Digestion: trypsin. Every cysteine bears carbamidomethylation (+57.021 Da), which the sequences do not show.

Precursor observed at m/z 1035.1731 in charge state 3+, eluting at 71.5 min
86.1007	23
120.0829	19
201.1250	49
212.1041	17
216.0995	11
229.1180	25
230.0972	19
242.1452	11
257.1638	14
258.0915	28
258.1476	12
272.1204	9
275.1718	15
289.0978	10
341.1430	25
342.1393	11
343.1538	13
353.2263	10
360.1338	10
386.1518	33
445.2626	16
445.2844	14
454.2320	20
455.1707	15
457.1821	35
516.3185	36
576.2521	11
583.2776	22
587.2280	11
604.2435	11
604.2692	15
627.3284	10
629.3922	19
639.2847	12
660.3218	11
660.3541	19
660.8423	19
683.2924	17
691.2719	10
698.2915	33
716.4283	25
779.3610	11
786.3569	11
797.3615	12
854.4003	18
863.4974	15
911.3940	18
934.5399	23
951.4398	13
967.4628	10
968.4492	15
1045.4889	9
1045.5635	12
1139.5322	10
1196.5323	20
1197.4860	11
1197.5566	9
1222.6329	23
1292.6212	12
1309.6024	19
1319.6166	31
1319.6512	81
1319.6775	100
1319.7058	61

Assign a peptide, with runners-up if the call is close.
#1 DLNPNELEDVGLISAGFPCQAFSIAGLQK - very high

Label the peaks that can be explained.
275.1718: y2; 445.2844: y4; 516.3185: y5; 629.3922: y6; 716.4283: y7; 863.4974: y8; 934.5399: y9; 1222.6329: y11; 1319.6775: y12; 660.3541: y12^2+; 229.1180: b2; 683.2924: b6; 1139.5322: b10; 1196.5323: b11; 1309.6024: b12; 258.1476: y2-NH3; 1045.5635: y10-NH3; 779.3610: b7-NH3; 1292.6212: b12-NH3; 201.1250: a2; 216.0995: SAG internal; 341.1430: PNE internal; 360.1338: CQA internal; 386.1518: PCQ internal; 454.2320: PNEL internal; 120.0829: imm(F)